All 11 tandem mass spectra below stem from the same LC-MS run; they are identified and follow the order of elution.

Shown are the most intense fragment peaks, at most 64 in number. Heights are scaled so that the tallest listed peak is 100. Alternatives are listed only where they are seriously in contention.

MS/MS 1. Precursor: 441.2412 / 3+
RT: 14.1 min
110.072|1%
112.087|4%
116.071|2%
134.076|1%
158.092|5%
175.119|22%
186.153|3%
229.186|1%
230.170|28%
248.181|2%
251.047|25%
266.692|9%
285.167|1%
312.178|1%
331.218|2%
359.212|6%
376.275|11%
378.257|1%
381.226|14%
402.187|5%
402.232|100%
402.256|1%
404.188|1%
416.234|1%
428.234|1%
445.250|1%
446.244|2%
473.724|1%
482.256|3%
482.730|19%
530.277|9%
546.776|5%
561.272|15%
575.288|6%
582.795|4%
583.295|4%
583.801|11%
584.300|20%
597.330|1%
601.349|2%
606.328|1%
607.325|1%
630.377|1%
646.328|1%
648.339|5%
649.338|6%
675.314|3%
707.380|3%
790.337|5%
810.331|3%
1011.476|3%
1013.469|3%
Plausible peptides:
  [TMT6plex]-ESDNDRK[TMT6plex], probability 99%
Fragment matches: y1 376.28, y2++ 266.69, y4++ 381.23, y6++ 482.26, b1 359.21, b2 446.24, b3 561.27, b4 675.31, b5 790.34, b6++ 473.72, y3-NH3 630.38, b2-H2O 428.23, a1 331.22, imm. R-NH3 112.09, whole tag 230.17

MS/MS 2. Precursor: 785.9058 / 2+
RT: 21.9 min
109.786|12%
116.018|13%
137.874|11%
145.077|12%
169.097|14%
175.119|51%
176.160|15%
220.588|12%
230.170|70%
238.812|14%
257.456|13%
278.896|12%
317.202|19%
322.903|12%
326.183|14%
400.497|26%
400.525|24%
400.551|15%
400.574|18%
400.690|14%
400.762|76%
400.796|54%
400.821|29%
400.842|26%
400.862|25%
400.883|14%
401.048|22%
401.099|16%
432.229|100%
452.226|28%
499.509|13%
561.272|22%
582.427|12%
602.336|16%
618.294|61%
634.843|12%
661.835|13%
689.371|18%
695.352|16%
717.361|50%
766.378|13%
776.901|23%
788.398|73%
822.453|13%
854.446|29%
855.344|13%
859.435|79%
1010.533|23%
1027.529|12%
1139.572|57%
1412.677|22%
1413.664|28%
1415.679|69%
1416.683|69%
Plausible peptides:
  [TMT6plex]-SDEGVAAPASGGPAR, probability 99%
Fragment matches: y1 175.12, y10 854.45, y12 1010.53, y13 1139.57, b1 317.20, b2 432.23, b3 561.27, b4 618.29, b5 717.36, b6 788.40, b7 859.44, b9 1027.53, y3-NH3 326.18, y8-NH3 695.35, y9-NH3 766.38, a5 689.37, precursor-H2O++ 776.90, int. AP 169.10, whole tag 230.17

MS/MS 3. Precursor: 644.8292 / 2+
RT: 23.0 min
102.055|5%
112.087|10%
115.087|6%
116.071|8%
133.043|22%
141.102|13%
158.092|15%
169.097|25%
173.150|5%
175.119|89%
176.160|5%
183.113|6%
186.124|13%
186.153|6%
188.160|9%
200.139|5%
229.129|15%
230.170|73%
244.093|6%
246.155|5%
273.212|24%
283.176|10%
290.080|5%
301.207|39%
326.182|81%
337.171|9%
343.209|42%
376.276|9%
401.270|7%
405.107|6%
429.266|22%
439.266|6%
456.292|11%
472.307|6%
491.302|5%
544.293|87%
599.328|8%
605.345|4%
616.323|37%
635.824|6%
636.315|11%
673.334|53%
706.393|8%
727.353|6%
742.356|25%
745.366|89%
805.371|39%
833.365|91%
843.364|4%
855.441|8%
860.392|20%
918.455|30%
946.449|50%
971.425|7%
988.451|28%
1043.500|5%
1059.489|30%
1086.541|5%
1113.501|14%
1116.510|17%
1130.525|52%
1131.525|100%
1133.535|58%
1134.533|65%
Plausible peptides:
  [TMT6plex]-AQDEC[Carbamidomethyl]LPAR, probability 99%
Fragment matches: y1 175.12, y2 246.16, y3 343.21, y4 456.29, y5 616.32, y6 745.37, y7 860.39, y8 988.45, b1 301.21, b2 429.27, b3 544.29, b4 673.33, b5 833.37, b6 946.45, b7 1043.50, y1-NH3 158.09, y2-NH3 229.13, y3-NH3 326.18, y4-NH3 439.27, y6-H2O 727.35, y7-NH3 843.36, y8-NH3 971.43, a1 273.21, a2 401.27, a5 805.37, a6 918.46, precursor-H2O++ 635.82, precursor-NH3++ 636.32, int. PA-CO 141.10, int. PA 169.10, int. QD 244.09, int. EC[Carbamidomethyl] 290.08, int. DEC[Carbamidomethyl] 405.11, imm. E 102.06, imm. R-NH3 112.09, imm. C(cam) 133.04, whole tag 230.17

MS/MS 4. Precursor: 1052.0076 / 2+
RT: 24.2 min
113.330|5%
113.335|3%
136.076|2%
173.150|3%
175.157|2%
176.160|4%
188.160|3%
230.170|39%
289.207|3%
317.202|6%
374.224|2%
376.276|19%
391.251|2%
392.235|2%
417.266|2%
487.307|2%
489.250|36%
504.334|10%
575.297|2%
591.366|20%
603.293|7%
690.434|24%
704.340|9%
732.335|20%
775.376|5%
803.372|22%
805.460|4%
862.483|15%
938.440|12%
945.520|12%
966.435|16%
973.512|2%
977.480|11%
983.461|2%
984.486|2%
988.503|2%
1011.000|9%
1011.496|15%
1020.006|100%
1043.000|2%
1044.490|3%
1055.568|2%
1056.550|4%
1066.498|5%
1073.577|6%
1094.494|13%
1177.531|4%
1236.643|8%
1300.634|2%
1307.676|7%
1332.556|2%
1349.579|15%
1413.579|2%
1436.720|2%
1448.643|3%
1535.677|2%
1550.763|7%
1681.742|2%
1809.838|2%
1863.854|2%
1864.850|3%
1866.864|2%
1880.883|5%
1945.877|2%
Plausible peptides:
  [TMT6plex]-SGDNEAYQM[Oxidation]GDVSQK[TMT6plex], probability 99%
Fragment matches: y1 376.28, y2 504.33, y3 591.37, y4 690.43, y5 805.46, y6 862.48, y9 1300.63, b1 317.20, b2 374.22, b3 489.25, b4 603.29, b5 732.34, b6 803.37, b7 966.44, b8 1094.49, b11 1413.58, y2-NH3 487.31, y7-CH4SO 945.52, y8-CH4SO 1073.58, y9-CH4SO 1236.64, y10-CH4SO 1307.68, y11-CH4SO 1436.72, y12-CH4SO 1550.76, b9-CH4SO 1177.53, b11-CH4SO 1349.58, b12-CH4SO 1448.64, b13-CH4SO 1535.68, a1 289.21, a4 575.30, a5 704.34, a6 775.38, a7 938.44, a8 1066.50, precursor-CH4SO++ 1020.01, precursor-H2O++ 1043.00, imm. Y 136.08, whole tag 230.17

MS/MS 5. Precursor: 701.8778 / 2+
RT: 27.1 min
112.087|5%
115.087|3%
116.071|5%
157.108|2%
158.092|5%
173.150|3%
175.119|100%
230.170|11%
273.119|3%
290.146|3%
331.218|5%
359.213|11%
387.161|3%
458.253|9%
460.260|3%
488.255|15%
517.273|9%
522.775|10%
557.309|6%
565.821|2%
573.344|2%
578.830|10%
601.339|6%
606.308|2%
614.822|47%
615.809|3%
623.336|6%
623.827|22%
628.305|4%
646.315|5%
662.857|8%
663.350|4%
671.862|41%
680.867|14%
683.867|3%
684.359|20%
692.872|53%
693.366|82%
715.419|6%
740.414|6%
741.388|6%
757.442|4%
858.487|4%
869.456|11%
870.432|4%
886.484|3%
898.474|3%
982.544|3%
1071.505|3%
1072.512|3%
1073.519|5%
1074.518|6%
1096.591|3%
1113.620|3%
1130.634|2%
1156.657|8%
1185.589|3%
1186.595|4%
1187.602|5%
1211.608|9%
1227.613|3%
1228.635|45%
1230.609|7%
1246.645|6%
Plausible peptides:
  [TMT6plex]-EELRELNDR, probability 99%
Fragment matches: y1 175.12, y2 290.15, y4 517.27, y5 646.32, y7++ 458.25, y8++ 522.78, b1 359.21, b2 488.26, b3 601.34, b4 757.44, b5 886.48, b7 1113.62, b7++ 557.31, b8 1228.64, b8++ 614.82, y1-H2O 157.11, y1-NH3 158.09, y2-NH3 273.12, y3-NH3 387.16, y5-H2O 628.31, y7-NH3 898.47, b4-NH3 740.41, b5-NH3 869.46, b6-NH3 982.54, b7-NH3 1096.59, b8-NH3 1211.61, b8-NH3++ 606.31, a1 331.22, a2 460.26, a3 573.34, a5 858.49, precursor-H2O++ 692.87, precursor-NH3++ 693.37, imm. R-NH3 112.09, whole tag 230.17

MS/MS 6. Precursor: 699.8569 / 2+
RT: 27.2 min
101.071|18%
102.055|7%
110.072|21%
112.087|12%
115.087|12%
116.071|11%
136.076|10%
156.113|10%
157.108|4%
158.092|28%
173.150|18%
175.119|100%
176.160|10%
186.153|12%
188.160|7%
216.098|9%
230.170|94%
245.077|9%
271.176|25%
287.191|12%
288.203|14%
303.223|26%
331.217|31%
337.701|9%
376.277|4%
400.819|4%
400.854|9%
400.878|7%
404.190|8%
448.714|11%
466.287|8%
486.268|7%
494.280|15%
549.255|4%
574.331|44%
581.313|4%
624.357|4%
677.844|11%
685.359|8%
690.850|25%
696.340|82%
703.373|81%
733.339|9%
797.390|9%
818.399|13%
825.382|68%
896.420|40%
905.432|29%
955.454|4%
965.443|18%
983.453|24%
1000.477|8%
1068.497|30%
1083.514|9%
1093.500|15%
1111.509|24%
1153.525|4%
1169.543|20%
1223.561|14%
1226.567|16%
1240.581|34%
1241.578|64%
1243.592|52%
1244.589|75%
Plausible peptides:
  [TMT6plex]-TYSDEASQLR, probability 99%
Fragment matches: y1 175.12, y2 288.20, y5 574.33, y6 703.37, y7 818.40, y8 905.43, y9 1068.50, b1 331.22, b2 494.28, b3 581.31, b4 696.34, b5 825.38, b6 896.42, b7 983.45, b8 1111.51, y1-H2O 157.11, y1-NH3 158.09, y2-NH3 271.18, y4-NH3 486.27, y6-H2O 685.36, b7-H2O 965.44, b8-H2O 1093.50, a1 303.22, a2 466.29, a5 797.39, a7 955.45, a8 1083.51, precursor-H2O++ 690.85, int. SQ 216.10, int. DE 245.08, imm. Q 101.07, imm. E 102.06, imm. R-NH3 112.09, imm. Y 136.08, whole tag 230.17

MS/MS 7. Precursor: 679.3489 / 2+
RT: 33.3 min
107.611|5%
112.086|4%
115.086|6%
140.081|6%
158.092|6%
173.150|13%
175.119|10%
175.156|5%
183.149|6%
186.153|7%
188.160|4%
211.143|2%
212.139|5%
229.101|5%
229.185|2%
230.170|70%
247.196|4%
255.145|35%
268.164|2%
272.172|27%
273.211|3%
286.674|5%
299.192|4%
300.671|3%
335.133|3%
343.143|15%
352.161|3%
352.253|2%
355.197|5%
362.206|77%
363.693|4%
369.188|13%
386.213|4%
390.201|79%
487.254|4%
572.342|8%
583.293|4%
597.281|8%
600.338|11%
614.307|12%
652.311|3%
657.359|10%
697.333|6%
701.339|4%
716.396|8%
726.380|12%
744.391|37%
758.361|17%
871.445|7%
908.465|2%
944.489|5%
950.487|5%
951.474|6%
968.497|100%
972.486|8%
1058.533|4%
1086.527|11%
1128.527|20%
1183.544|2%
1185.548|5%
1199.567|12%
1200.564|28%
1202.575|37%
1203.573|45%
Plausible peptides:
  [TMT6plex]-C[Carbamidomethyl]PLGSPMNPR, probability 99%
Fragment matches: y1 175.12, y2 272.17, y3 386.21, y5 614.31, y6 701.34, y7 758.36, y8 871.45, y9 968.50, b1 390.20, b2 487.25, b3 600.34, b4 657.36, b5 744.39, b7 972.49, b8 1086.53, y1-NH3 158.09, y2-NH3 255.15, y3-NH3 369.19, y5-NH3 597.28, y9-H2O 950.49, y9-NH3 951.47, b5-H2O 726.38, a1 362.21, a3 572.34, a5 716.40, a7 944.49, a8 1058.53, int. PL-CO 183.15, int. PL 211.14, int. PM 229.10, int. PLG 268.16, int. PMN 343.14, int. PLGS 355.20, int. PLGSPM 583.29, imm. R-NH3 112.09, whole tag 230.17

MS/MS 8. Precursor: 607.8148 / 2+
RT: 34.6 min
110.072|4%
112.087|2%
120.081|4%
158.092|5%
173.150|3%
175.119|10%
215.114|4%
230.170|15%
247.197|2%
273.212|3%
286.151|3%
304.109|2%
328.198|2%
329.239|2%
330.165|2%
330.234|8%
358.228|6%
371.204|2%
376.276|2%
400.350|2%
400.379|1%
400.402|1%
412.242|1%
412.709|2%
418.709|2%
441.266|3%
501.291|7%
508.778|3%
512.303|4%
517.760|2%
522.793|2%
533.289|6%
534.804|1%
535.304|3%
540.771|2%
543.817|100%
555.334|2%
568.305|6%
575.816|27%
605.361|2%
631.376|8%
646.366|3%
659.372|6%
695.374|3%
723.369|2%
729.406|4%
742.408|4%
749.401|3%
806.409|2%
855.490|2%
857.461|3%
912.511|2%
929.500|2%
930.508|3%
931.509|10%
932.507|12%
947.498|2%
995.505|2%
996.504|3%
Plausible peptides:
  [TMT6plex]-QM[Oxidation]AFM[Oxidation]LGR, probability 90%
Fragment matches: y1 175.12, b1 358.23, b4 723.37, y1-NH3 158.09, y2-NH3 215.11, y3-NH3 328.20, y6-CH4SO 646.37, b2-CH4SO 441.27, b3-CH4SO 512.30, b4-CH4SO 659.37, b5-CH4SO 806.41, a1 330.23, a4 695.37, precursor-CH4SO++ 575.82, imm. R-NH3 112.09, imm. F 120.08, whole tag 230.17

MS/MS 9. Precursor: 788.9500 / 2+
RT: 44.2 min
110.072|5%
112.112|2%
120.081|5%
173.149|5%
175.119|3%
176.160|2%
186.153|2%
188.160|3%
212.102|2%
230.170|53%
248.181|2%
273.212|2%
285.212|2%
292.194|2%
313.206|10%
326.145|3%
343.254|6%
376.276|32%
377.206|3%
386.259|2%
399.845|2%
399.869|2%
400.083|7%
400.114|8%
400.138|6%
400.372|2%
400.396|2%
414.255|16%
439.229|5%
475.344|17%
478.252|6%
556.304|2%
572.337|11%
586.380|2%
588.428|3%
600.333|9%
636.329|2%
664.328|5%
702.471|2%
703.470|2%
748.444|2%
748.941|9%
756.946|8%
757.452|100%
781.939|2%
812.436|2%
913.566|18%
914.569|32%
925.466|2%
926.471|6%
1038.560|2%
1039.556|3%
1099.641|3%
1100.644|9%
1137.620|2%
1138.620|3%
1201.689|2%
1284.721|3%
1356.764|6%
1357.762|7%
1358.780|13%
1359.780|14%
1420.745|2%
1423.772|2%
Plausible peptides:
  [TMT6plex]-M[Oxidation]TWPNNIVK[TMT6plex], probability 99%
Fragment matches: y1 376.28, y2 475.34, y3 588.43, y4 702.47, y6 913.57, y7 1099.64, b1 377.21, b2 478.25, b3 664.33, b2-CH4SO 414.26, b3-CH4SO 600.33, b6-CH4SO 925.47, b7-CH4SO 1038.56, b8-CH4SO 1137.62, precursor-CH4SO++ 756.95, whole tag 230.17

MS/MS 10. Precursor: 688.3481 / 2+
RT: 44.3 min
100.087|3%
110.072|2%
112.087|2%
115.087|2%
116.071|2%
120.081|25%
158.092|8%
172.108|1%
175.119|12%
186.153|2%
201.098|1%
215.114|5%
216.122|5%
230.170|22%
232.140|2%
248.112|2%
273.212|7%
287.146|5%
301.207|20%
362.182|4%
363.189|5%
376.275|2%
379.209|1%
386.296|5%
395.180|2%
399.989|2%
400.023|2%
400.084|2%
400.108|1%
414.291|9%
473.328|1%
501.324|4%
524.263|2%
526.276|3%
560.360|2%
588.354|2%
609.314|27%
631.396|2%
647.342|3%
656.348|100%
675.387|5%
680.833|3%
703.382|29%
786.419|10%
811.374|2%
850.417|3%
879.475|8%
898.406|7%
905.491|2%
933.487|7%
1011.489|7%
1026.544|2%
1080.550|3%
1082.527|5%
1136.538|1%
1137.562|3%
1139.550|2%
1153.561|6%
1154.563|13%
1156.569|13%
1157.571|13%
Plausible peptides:
  [TMT6plex]-AISSDM[Oxidation]FFGR, probability 99%
Fragment matches: y1 175.12, y2 232.14, y3 379.21, y4 526.28, b1 301.21, b2 414.29, b3 501.32, b4 588.35, b5 703.38, b6 850.42, y1-NH3 158.09, y2-NH3 215.11, y3-NH3 362.18, y5-CH4SO 609.31, y7-CH4SO 811.37, y8-CH4SO 898.41, y9-CH4SO 1011.49, b6-CH4SO 786.42, b7-CH4SO 933.49, b8-CH4SO 1080.55, a1 273.21, a2 386.30, a3 473.33, a4 560.36, a5 675.39, precursor-CH4SO++ 656.35, imm. R-NH3 112.09, imm. F 120.08, whole tag 230.17

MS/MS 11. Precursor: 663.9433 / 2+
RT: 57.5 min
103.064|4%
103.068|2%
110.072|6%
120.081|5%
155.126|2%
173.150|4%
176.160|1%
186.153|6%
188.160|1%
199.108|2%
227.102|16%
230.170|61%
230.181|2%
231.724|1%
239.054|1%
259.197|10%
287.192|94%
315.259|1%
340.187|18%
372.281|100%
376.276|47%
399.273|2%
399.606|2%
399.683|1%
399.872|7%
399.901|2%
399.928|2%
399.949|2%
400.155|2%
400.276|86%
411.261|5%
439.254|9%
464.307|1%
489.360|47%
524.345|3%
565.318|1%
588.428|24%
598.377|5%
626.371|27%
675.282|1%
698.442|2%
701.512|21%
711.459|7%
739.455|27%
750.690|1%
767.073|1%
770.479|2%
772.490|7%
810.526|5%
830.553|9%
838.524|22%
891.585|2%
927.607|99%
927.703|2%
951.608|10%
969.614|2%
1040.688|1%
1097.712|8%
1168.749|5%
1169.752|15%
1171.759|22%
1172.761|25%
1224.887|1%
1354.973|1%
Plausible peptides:
  [TMT6plex]-GIPELVLK[TMT6plex], probability 99%
Fragment matches: y1 376.28, y2 489.36, y3 588.43, y4 701.51, y5 830.55, y6 927.61, y6++ 464.31, y7 1040.69, b1 287.19, b2 400.28, b4 626.37, b5 739.46, b6 838.52, b7 951.61, a1 259.20, a2 372.28, a4 598.38, a5 711.46, a6 810.53, int. PE-CO 199.11, int. PE 227.10, int. IPE 340.19, int. PELV 439.25, whole tag 230.17

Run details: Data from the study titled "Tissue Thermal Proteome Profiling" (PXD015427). The sample was obtained from Rattus norvegicus. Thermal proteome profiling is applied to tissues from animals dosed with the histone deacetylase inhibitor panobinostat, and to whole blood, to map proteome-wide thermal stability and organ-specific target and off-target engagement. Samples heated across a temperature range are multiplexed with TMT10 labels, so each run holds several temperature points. The proteins had been digested by trypsin. Measured on Q Exactive (HCD).